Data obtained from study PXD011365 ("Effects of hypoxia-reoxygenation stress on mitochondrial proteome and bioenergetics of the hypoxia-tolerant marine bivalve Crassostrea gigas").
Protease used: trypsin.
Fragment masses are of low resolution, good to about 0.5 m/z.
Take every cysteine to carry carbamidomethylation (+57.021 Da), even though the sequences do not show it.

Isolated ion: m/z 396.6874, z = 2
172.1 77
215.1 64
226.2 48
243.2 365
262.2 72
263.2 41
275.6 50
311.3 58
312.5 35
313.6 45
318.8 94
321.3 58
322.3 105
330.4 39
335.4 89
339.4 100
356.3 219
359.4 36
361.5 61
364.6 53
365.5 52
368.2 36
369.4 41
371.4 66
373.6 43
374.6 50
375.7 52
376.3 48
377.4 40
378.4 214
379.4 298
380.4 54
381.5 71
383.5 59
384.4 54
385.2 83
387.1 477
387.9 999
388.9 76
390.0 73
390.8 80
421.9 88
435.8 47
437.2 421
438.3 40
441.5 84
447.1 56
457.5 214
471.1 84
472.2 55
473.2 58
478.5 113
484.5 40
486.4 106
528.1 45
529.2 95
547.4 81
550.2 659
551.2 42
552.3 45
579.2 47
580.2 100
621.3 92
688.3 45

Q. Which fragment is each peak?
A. [(172.1, "b2"), (215.1, "a3"), (226.2, "b3-NH3"), (243.2, "b3"), (322.3, "y2"), (356.3, "b4"), (387.9, "precursor-H2O(2+)"), (437.2, "y3"), (438.3, "y3 13C"), (471.1, "b5"), (550.2, "y4"), (551.2, "y4 13C"), (621.3, "y5")]

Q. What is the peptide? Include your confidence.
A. NGAIDM[+15.9949]R
Match confidence: 99%

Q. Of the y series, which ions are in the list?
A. y2, y3, y4 and y5.

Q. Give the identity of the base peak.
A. m/z 387.9 is identified as precursor-H2O(2+), representing the whole peptide after loss of water.